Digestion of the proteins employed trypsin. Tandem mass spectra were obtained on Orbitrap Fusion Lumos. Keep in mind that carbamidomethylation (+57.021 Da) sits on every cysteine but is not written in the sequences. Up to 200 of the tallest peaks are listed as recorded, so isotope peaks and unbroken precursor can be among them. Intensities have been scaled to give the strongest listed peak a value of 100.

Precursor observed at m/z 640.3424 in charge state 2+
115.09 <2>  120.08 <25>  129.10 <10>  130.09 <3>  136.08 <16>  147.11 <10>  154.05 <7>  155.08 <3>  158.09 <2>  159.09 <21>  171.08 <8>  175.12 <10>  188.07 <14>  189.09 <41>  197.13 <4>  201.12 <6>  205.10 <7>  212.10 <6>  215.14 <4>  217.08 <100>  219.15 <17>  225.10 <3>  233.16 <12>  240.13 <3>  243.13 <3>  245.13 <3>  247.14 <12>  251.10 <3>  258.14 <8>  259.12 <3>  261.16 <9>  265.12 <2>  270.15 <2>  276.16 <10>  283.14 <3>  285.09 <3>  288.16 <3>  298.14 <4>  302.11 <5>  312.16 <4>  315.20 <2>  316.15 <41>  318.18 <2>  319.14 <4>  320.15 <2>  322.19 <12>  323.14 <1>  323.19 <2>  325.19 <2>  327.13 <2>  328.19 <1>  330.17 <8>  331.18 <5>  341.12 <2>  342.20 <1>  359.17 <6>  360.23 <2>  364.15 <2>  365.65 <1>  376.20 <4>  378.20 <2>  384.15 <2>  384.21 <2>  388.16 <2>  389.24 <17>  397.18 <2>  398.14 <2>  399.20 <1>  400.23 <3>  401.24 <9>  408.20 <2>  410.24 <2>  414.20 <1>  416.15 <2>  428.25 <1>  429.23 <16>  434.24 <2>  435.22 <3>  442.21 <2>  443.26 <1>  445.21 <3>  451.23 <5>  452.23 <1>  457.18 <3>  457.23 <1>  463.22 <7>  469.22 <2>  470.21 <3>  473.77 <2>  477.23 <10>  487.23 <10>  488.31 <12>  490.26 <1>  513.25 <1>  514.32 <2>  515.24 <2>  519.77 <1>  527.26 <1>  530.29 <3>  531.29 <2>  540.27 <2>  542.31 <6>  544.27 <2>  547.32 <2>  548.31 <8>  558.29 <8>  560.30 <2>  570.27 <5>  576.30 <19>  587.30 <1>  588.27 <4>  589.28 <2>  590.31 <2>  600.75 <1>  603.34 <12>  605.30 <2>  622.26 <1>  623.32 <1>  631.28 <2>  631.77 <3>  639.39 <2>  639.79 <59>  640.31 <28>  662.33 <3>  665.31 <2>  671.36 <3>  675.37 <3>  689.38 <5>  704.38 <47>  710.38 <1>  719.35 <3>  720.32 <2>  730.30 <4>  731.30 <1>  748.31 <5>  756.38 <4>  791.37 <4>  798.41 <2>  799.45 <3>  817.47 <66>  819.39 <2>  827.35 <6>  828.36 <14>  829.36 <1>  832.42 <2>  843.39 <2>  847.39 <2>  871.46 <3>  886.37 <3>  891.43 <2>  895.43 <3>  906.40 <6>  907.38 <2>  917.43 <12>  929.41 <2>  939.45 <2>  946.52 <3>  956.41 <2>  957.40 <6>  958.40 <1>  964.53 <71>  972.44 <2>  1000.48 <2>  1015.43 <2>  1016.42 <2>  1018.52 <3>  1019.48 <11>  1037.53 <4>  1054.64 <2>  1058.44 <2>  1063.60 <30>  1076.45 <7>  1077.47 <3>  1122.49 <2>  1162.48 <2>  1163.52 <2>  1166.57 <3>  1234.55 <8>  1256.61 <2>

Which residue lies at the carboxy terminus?
Lysine (K).

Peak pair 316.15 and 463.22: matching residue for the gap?
Gap: 147.07 | Match: phenylalanine (F) | Residue mass: 147.07

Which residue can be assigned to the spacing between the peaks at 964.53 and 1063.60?
The two peaks differ by 99.07; this matches valine (V), residue mass 99.07.

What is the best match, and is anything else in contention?
SEVFLTDVIEK (high)

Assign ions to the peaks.
ion	m/z
y1	147.11
y2	276.16
y3	389.24
y4	488.31
y5	603.34
y6	704.38
y7	817.47
y8	964.53
y9	1063.60
b2	217.08
b3	316.15
b4	463.22
b5	576.30
y1-H2O	129.10
y1-NH3	130.09
y2-H2O	258.14
y7-H2O	799.45
y7-H2O++	400.23
y8-H2O	946.52
y8-H2O++	473.77
b3-H2O	298.14
b4-H2O	445.21
b5-H2O	558.29
a2	189.09
a3	288.16
a5	548.31
int(LT-H2O)	197.13
int(LT)	215.14
int(VF-CO)	219.15
int(FL-CO)	233.16
int(IE)	243.13
int(VF)	247.14
int(FL)	261.16
int(LTD-H2O)	312.16
int(DVI)	328.19
int(LTD)	330.17
int(VIE)	342.20
int(VFL)	360.23
int(LTDV)	429.23
int(DVIE)	457.23
int(FLTD)	477.23
immonium F	120.08

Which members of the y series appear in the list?
y1, y2, y3, y4, y5, y6, y7, y8 and y9.

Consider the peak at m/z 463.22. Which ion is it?
m/z 463.22, ion b4, the first 4 residues (SEVF), charge 1+.

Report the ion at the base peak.
The peak at m/z 217.08 belongs to b2, i.e. the first 2 residues (SE), charge 1+.